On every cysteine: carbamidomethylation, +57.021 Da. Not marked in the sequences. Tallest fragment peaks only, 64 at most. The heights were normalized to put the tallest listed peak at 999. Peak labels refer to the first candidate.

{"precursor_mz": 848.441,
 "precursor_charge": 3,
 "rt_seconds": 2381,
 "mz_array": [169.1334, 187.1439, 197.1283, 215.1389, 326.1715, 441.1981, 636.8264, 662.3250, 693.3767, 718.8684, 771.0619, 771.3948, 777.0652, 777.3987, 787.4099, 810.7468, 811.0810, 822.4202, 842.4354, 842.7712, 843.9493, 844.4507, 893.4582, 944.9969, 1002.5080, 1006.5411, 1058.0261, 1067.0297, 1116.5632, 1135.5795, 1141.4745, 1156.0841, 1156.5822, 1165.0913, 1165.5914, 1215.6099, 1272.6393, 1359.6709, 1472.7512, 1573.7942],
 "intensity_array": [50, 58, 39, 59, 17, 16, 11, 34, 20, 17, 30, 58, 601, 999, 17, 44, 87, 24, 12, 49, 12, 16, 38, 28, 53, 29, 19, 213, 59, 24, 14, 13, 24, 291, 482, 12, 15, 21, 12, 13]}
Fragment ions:
y7: 693.3767
y8 +E: 822.4202
y9 +A: 893.4582
y10 +L: 1006.5411
y11 +E: 1135.5795
y12 +H: 1272.6393
y12++: 636.8264
y13 +S: 1359.6709
y14 +L: 1472.7512
y15 +T: 1573.7942
y15++: 787.4099
y16++ +L: 843.9493
y18++ +TT: 944.9969
y19++ +D: 1002.5080
y20++ +E: 1067.0297
y21++ +V: 1116.5632
y22++ +P: 1165.0913
y22+++: 777.0652
y23++ +T: 1215.6099
y23+++: 810.7468
b2 +IT: 215.1389
y20-H2O++: 1058.0261
y22-H2O++: 1156.0841
y22-NH3++: 1156.5822
b2-H2O: 197.1283
a2: 187.1439
precursor-H2O+++: 842.4354
precursor-NH3+++: 842.7712
PVE internal: 326.1715
PVED internal: 441.1981
y22+++ isotope: 777.3987
y23+++ isotope: 811.0810
y16++ isotope: 844.4507
y22++ isotope: 1165.5914
Peptide: ITPVEDTTLTLSHELAESTTSLGK (0.99)
Mods: none
Formula: C109H183N27O42
Calculated monoisotopic mass: 2542.3014 Da
Share of listed intensity explained: 94%
Protein: Uncharacterized protein (FEAC_25880, A0A0D8FQY1)
Residues: 276-299

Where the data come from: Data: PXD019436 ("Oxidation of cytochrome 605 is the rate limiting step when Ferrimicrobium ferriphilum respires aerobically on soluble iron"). Sample species: Ferrimicrobium acidiphilum DSM 19497. Experimental condition: strain: DSM 19497; material: cells. Protein cleavage by trypsin. Which instrument and fragmentation? Orbitrap Fusion and HCD.